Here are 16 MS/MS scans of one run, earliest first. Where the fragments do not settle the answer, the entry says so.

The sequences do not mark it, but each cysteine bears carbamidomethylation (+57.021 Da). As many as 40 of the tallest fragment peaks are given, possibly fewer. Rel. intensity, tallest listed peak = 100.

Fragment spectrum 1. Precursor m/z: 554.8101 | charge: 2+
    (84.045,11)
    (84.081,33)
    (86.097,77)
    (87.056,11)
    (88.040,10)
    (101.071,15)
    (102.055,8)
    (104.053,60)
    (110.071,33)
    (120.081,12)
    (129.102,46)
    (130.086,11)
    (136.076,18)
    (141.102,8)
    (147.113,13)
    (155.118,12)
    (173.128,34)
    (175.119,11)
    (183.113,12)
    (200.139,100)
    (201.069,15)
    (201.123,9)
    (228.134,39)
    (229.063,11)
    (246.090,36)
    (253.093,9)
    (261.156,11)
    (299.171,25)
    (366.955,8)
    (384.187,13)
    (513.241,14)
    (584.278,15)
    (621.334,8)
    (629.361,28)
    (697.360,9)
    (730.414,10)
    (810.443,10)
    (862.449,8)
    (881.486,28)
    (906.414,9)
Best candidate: NIALIAHDNK
Assignment confidence: very strong, 99%
Marked peaks: 84.08 imm K-NH3, 86.10 imm L/I, 87.06 a1, 88.04 imm D, 110.07 imm H, 129.10 y1-H2O, 130.09 y1-NH3, 147.11 y1, 200.14 a2, 228.13 b2, 253.09 internal HD, 261.16 y2, 299.17 b3, 513.24 y4, 584.28 y5, 697.36 y6, 810.44 y7, 881.49 y8

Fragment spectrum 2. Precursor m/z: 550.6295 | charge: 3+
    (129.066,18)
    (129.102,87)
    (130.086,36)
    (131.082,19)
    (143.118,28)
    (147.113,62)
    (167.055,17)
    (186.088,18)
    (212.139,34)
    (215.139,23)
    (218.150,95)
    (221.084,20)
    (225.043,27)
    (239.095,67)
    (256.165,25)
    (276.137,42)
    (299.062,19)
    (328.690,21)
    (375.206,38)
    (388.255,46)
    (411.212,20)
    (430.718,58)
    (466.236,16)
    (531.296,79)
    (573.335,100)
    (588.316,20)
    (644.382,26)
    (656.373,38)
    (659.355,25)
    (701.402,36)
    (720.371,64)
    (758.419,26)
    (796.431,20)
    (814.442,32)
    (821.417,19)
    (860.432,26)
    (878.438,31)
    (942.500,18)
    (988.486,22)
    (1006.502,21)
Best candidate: M[+15.9949]KVGVIGAGTM[+15.9949]GQGIAK
Assignment confidence: very strong, 99%
Marked peaks: 129.07 internal GA, 129.10 y1-H2O, 130.09 y1-NH3, 147.11 y1, 186.09 internal GQ, 212.14 b2-CH4SO, 218.15 y2, 256.17 internal VGV, 276.14 b2, 375.21 b3, 388.26 y4, 411.21 y8++, 430.72 y9-H2O++, 466.24 y10-H2O++, 531.30 b5, 573.34 y6, 644.38 b6, 656.37 y7-CH4SO, 701.40 b7, 720.37 y7, 814.44 y9-CH4SO, 821.42 y8, 860.43 y9-H2O, 878.44 y9, 942.50 y11-CH4SO, 988.49 y11-H2O, 1006.50 y11

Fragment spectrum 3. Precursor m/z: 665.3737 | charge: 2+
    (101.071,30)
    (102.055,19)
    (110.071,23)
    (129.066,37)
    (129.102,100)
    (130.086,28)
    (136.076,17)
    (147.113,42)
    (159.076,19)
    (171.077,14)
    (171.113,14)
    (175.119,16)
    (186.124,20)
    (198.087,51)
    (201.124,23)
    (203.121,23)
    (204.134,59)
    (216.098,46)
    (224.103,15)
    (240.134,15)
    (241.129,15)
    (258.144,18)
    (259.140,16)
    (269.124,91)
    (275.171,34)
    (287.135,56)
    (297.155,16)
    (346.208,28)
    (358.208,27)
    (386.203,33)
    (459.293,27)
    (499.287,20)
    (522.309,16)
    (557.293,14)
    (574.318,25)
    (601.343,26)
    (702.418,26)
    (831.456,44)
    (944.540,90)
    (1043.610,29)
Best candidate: GASAVIEKDLAAGK
Assignment confidence: very strong, 99%
Marked peaks: 101.07 a2, 102.06 imm E, 129.07 b2, 129.10 y1-H2O, 130.09 y1-NH3, 147.11 y1, 159.08 internal AS, 171.11 internal AV, 186.12 y2-H2O, 198.09 b3-H2O, 204.13 y2, 216.10 b3, 258.14 y3-NH3, 259.14 a4, 269.12 b4-H2O, 275.17 y3, 287.14 b4, 346.21 y4, 358.21 a5, 386.20 b5, 459.29 y5, 499.29 b6, 522.31 y10++, 557.29 y6-NH3, 574.32 y6, 601.34 y12++, 702.42 y7, 831.46 y8, 944.54 y9, 1043.61 y10

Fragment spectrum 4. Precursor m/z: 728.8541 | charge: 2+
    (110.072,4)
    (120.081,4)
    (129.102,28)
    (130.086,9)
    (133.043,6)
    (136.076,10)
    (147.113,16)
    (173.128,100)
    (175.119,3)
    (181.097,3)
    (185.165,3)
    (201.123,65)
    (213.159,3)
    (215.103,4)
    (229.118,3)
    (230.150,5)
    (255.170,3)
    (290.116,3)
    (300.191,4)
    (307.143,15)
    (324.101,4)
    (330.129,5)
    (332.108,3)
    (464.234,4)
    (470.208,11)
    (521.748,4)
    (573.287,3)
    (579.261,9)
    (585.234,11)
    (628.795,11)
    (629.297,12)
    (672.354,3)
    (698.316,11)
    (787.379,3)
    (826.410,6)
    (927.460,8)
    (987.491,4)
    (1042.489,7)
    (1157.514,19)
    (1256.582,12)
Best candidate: SLVDDTKIDYCK
Assignment confidence: very strong, 99%
Marked peaks: 129.10 y1-H2O, 130.09 y1-NH3, 133.04 imm C(cam), 136.08 imm Y, 147.11 y1, 173.13 a2, 185.17 internal LV-CO, 201.12 b2, 213.16 internal LV, 215.10 internal VD, 229.12 internal ID, 230.15 internal TK, 290.12 y2-NH3, 300.19 b3, 307.14 y2, 324.10 internal YC, 330.13 internal VDD, 332.11 internal DDT, 464.23 y7++, 470.21 y3, 521.75 y8++, 579.26 y9++, 585.23 y4, 628.80 y10++, 629.30 y10++ isotope, 698.32 y5, 826.41 y6, 927.46 y7, 987.49 b9, 1042.49 y8, 1157.51 y9, 1256.58 y10

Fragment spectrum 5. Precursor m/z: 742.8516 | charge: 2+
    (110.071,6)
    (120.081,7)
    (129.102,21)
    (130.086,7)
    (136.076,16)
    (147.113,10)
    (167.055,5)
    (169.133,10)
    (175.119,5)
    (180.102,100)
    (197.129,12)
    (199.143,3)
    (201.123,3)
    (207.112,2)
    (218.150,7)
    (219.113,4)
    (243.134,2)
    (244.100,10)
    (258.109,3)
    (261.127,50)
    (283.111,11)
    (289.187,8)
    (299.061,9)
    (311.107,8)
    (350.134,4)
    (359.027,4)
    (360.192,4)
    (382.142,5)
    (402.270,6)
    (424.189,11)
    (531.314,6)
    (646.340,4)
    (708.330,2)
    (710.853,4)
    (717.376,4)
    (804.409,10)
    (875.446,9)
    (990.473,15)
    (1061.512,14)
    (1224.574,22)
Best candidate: IM[+15.9949]YADASADELAAK
Assignment confidence: very strong, 99%
Marked peaks: 129.10 y1-H2O, 130.09 y1-NH3, 136.08 imm Y, 147.11 y1, 197.13 b2-CH4SO, 201.12 y2-NH3, 218.15 y2, 243.13 internal EL, 258.11 internal ADA, 261.13 b2, 283.11 internal M[+15.9949]Y-CO, 289.19 y3, 311.11 internal M[+15.9949]Y, 350.13 internal YAD, 360.19 b3-CH4SO, 382.14 internal M[+15.9949]YA, 402.27 y4, 424.19 b3, 531.31 y5, 646.34 y6, 710.85 precursor-CH4SO++, 717.38 y7, 804.41 y8, 875.45 y9, 990.47 y10, 1061.51 y11, 1224.57 y12

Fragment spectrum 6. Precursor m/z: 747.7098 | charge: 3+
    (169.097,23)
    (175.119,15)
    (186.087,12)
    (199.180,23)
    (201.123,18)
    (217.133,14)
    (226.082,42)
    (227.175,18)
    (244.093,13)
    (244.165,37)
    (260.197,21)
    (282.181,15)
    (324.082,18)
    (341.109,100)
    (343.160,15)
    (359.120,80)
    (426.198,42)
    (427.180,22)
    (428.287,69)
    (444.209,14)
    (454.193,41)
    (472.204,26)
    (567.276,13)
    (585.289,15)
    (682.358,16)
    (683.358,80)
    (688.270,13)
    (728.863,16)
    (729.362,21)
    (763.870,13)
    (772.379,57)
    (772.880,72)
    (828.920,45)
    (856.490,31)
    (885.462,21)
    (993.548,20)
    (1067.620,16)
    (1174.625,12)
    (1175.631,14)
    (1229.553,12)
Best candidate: ENDLLISGGSDFHGENKPAIK
Assignment confidence: very strong, 99%
Marked peaks: 169.10 internal PA, 199.18 internal LL-CO, 201.12 internal IS, 226.08 b2-H2O, 227.18 internal LL, 244.09 b2, 260.20 y2, 282.18 internal PAI, 341.11 b3-H2O, 343.16 internal NDL, 359.12 b3, 428.29 y4, 444.21 a4, 454.19 b4-H2O, 472.20 b4, 567.28 b5-H2O, 585.29 b5, 728.86 y14++, 729.36 y14++ isotope, 763.87 y15-NH3++, 772.38 y15++, 772.88 y15++ isotope, 828.92 y16++, 856.49 y8, 885.46 y17++, 993.55 y9

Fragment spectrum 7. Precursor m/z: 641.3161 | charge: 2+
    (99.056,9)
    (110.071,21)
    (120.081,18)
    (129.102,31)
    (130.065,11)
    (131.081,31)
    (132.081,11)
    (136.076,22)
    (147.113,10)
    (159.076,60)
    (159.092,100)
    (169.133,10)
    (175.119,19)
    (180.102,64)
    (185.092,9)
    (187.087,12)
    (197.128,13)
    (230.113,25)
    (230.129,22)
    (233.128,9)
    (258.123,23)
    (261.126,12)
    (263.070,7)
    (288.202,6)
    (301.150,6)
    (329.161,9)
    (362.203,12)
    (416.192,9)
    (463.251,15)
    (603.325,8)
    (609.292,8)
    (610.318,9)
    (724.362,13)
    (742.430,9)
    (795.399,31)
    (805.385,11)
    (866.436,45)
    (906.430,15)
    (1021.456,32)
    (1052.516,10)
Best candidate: SAAWAANFTNTK
Assignment confidence: very strong, 99%
Marked peaks: 120.08 imm F, 129.10 y1-H2O, 131.08 a2, 147.11 y1, 159.08 b2, 159.09 imm W, 230.11 b3, 230.13 internal AW-CO, 258.12 internal AW, 329.16 internal AAW, 362.20 y3, 416.19 b4, 463.25 y4, 610.32 y5, 724.36 y6, 795.40 y7, 866.44 y8, 1052.52 y9
Probable co-eluting peptide: LM[+15.9949]DTSDEWIR, charge 2, m/z 641.29; its peaks: 175.12 y1, 261.13 b2, 288.20 y2, 603.33 y4, 805.39 y6, 906.43 y7, 1021.46 y8

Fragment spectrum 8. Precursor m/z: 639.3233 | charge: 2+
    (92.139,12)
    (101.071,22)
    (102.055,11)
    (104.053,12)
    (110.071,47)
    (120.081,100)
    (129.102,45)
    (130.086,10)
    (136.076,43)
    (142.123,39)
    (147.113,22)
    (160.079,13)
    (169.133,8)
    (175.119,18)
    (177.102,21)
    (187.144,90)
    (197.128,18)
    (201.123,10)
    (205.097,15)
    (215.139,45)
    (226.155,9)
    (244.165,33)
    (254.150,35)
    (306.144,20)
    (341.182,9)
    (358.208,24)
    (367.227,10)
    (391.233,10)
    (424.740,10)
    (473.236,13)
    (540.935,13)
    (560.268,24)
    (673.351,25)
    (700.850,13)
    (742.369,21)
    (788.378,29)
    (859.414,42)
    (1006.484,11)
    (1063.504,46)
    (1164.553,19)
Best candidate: ITGFADLSDNPK
Assignment confidence: very strong, 99%
Marked peaks: 120.08 imm F, 129.10 y1-H2O, 130.09 y1-NH3, 147.11 y1, 177.10 internal GF-CO, 187.14 a2, 197.13 b2-H2O, 201.12 internal LS, 205.10 internal GF, 215.14 b2, 226.16 y2-H2O, 244.17 y2, 254.15 b3-H2O, 306.14 internal TGF, 341.18 y3-NH3, 358.21 y3, 473.24 y4, 560.27 y5, 673.35 y6, 788.38 y7, 859.41 y8, 1006.48 y9, 1063.50 y10, 1164.55 y11

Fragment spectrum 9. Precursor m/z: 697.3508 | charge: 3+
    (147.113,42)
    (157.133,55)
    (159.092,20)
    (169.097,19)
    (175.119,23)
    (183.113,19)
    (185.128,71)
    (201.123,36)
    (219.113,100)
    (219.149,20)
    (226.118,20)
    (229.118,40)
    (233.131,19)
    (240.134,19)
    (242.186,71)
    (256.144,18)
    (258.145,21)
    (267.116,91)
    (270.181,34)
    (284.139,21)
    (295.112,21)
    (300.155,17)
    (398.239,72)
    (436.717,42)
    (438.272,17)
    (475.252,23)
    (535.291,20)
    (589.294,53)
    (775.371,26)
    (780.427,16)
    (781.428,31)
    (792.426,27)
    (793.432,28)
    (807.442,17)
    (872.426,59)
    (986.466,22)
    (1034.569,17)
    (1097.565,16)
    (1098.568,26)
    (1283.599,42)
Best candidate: IALSM[+15.9949]KFPAENPWNGAAEK
Assignment confidence: strong, 90%
Marked peaks: 147.11 y1, 157.13 a2, 159.09 imm W, 185.13 b2, 258.15 y2-H2O, 436.72 y8++, 475.25 y5, 589.29 y6, 775.37 y7, 807.44 b7, 872.43 y8, 986.47 y9, 1283.60 y12

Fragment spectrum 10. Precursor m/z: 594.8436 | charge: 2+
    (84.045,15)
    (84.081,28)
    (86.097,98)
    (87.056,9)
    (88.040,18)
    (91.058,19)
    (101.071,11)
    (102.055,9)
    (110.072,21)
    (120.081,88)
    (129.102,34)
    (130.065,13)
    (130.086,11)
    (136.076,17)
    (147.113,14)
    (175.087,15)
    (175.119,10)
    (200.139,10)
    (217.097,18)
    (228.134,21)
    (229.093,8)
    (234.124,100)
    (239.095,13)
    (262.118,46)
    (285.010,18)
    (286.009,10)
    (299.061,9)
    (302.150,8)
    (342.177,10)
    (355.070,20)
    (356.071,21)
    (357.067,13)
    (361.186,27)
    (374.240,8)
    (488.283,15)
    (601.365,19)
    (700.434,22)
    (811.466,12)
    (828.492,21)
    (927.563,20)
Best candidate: NFVQVLNNLK
Assignment confidence: very strong, 99%
Marked peaks: 84.05 imm Q-NH3, 84.08 imm K-NH3, 86.10 imm L/I, 87.06 a1, 101.07 imm Q, 120.08 imm F, 129.10 y1-H2O, 130.09 y1-NH3, 147.11 y1, 200.14 internal VQ-CO, 228.13 internal VQ, 229.09 internal NN, 234.12 a2, 262.12 b2, 342.18 internal LNN, 361.19 b3, 374.24 y3, 488.28 y4, 601.37 y5, 700.43 y6, 811.47 y7-NH3, 828.49 y7, 927.56 y8

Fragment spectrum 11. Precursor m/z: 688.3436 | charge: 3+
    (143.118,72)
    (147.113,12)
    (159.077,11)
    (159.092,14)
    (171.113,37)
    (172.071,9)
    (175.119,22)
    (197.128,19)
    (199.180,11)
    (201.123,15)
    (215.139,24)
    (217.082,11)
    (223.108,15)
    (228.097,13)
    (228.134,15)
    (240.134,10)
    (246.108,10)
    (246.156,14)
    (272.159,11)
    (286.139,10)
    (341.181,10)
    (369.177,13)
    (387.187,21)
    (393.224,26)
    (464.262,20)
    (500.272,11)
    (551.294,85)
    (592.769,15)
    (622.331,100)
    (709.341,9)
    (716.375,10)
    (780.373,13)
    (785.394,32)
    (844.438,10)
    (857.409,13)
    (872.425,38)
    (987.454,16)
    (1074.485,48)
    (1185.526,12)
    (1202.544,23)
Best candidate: EIGNIGAGNATTAIANMLGM[+15.9949]K
Assignment confidence: weak, 45%
Alternatives: EIGNIGAGNATTAIANM[+15.9949]LGMK [very weak, 15%]
Same sequence; the site is what is uncertain.
Marked peaks (top candidate): 147.11 y1, 215.14 a2, 272.16 a3, 464.26 y4, 709.34 y6, 716.38 y7-CH4SO, 780.37 y7

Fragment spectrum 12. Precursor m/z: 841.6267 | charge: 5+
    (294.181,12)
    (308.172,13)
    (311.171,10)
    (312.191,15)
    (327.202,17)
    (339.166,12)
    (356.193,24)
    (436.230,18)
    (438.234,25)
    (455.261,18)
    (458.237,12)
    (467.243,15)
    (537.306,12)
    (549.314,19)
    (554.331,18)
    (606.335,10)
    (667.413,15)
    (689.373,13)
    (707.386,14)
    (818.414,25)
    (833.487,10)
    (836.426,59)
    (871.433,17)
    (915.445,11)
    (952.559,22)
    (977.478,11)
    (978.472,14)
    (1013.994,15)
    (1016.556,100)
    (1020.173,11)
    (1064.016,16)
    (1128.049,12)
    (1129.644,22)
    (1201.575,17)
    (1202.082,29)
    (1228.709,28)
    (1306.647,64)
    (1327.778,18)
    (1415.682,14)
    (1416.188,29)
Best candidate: AVHGALGTEPLTGAVSMPIFQTATFRHPELGESTGFAYSR
Assignment confidence: strong, 90%
Marked peaks: 294.18 internal PLT-H2O, 308.17 b3, 312.19 internal PLT, 436.23 b5, 458.24 b10-H2O++, 467.24 b10++, 549.31 b6, 606.34 b7, 689.37 b8-H2O, 707.39 b8, 818.41 b9-H2O, 836.43 b9, 871.43 y23+++, 1064.02 y19++, 1128.05 y20++, 1201.58 y21++, 1202.08 y21++ isotope, 1306.65 y23++, 1415.68 y25++, 1416.19 y25++ isotope

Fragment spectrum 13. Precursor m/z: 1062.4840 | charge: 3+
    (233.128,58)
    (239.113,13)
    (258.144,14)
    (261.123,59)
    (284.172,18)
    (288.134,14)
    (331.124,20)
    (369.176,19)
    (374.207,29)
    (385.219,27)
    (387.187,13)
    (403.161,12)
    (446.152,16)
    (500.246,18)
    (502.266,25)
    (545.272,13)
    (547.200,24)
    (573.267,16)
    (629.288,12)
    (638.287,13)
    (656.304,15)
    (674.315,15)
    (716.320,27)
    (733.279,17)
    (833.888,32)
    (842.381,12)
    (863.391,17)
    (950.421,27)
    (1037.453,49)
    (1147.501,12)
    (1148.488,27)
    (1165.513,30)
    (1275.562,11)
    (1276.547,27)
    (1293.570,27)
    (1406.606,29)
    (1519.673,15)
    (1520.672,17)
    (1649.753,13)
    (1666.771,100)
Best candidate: LGSEWTWTDSQDIPYLQQSSFSEDTHK
Assignment confidence: very strong, 99%
Marked peaks: 233.13 internal PY-CO, 239.11 internal TH, 258.14 b3, 261.12 internal PY, 284.17 y2, 288.13 internal WT, 331.12 internal DSQ, 369.18 b4-H2O, 374.21 internal IPY, 385.22 y3, 387.19 b4, 403.16 internal SEW, 446.15 internal DSQD, 500.25 y4, 502.27 internal PYLQ, 545.27 a5, 573.27 b5, 629.29 y5, 638.29 y11-H2O++, 656.30 b6-H2O, 674.32 b6, 716.32 y6, 833.89 y14++, 842.38 b7-H2O, 863.39 y7, 950.42 y8, 1037.45 y9, 1147.50 y10-H2O, 1148.49 y10-NH3, 1165.51 y10, 1275.56 y11-H2O, 1276.55 y11-NH3, 1293.57 y11, 1519.67 b13, 1520.67 b13 isotope, 1649.75 y14-NH3, 1666.77 y14

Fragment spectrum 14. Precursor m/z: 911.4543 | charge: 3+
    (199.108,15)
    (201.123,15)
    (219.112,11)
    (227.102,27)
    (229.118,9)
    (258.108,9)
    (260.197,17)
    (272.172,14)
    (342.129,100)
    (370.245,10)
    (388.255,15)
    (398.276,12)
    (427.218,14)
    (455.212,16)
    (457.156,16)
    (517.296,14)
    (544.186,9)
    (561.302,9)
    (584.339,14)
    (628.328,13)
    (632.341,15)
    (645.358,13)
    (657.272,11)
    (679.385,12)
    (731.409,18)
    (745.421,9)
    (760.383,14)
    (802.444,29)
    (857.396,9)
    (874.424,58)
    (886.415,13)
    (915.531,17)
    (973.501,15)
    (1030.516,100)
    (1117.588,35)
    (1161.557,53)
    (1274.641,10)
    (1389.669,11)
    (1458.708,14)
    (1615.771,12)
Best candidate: GLKVDAFALSDPEDIMGVNDQEQLK
Assignment confidence: very strong, 99%
Marked peaks: 199.11 internal PE-CO, 201.12 internal LS, 219.11 internal AF, 227.10 internal PE, 229.12 internal DI, 258.11 internal QE, 260.20 y2, 342.13 internal DPE, 370.25 y3-H2O, 388.26 y3, 398.28 b4, 455.21 internal PEDI, 457.16 internal DPED, 517.30 y4, 584.34 b6, 628.33 y5-NH3, 645.36 y5, 731.41 b7, 760.38 y6, 802.44 b8, 857.40 y7-NH3, 874.42 y7, 915.53 b9, 973.50 y8, 1030.52 y9, 1117.59 b11, 1161.56 y10, 1274.64 y11, 1389.67 y12, 1458.71 b14, 1615.77 y14

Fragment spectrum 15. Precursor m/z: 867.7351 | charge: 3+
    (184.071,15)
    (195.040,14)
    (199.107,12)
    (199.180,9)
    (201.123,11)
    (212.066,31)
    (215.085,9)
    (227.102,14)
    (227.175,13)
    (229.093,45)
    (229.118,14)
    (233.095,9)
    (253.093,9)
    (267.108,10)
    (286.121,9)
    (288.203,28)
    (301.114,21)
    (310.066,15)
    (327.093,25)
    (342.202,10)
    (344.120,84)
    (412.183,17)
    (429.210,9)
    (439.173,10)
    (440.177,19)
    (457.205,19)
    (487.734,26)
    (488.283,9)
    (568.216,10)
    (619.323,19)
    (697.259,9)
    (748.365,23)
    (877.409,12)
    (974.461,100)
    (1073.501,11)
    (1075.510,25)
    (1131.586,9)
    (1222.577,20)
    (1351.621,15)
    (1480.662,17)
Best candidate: NNDILIWDHEEFTPEEMAEIR
Assignment confidence: very strong, 99%
Marked peaks: 199.11 internal TP, 199.18 internal IL-CO, 201.12 internal DI-CO, 212.07 b2-NH3, 227.10 internal PE, 227.18 internal IL, 229.09 b2, 229.12 internal DI, 253.09 internal DH, 267.11 internal HE, 288.20 y2, 327.09 b3-NH3, 342.20 internal DIL, 344.12 b3, 429.21 a4, 439.17 internal WDH, 440.18 b4-NH3, 457.21 b4, 487.73 y8++, 488.28 y4, 568.22 internal WDHE, 619.32 y5, 748.37 y6, 877.41 y7, 974.46 y8, 1075.51 y9, 1222.58 y10, 1351.62 y11, 1480.66 y12

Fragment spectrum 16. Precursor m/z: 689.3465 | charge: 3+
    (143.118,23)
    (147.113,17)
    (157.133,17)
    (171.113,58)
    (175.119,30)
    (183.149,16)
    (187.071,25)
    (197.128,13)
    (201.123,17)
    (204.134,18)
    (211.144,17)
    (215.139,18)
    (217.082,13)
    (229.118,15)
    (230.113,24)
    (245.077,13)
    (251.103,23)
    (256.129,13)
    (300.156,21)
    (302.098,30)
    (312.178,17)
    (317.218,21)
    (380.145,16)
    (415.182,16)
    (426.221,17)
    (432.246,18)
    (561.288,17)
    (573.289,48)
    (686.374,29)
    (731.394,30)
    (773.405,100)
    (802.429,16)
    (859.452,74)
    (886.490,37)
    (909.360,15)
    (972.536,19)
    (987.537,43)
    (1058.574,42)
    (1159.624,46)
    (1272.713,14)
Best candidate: LGEDYTDLTATISLFNHR
Assignment confidence: very strong, 99%
Marked peaks: 143.12 a2, 171.11 b2, 175.12 y1, 187.07 internal GE, 197.13 internal LT-H2O, 201.12 internal IS, 215.14 internal LT, 217.08 internal TD, 229.12 internal DL, 245.08 internal ED, 300.16 b3, 302.10 internal GED, 312.18 y2, 380.15 internal DYT, 415.18 b4, 426.22 y3, 573.29 y4, 686.37 y5, 773.41 y6, 886.49 y7, 987.54 y8, 1058.57 y9, 1159.62 y10, 1272.71 y11

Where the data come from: Organism: Roseburia intestinalis L1-82. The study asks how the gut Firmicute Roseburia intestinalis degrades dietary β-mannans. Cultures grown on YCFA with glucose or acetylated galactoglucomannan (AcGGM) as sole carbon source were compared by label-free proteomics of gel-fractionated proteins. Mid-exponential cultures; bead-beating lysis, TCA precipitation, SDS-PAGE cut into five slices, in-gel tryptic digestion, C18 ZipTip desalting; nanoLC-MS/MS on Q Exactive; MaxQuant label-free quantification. The protease used was trypsin. Instrument: Q Exactive, HCD.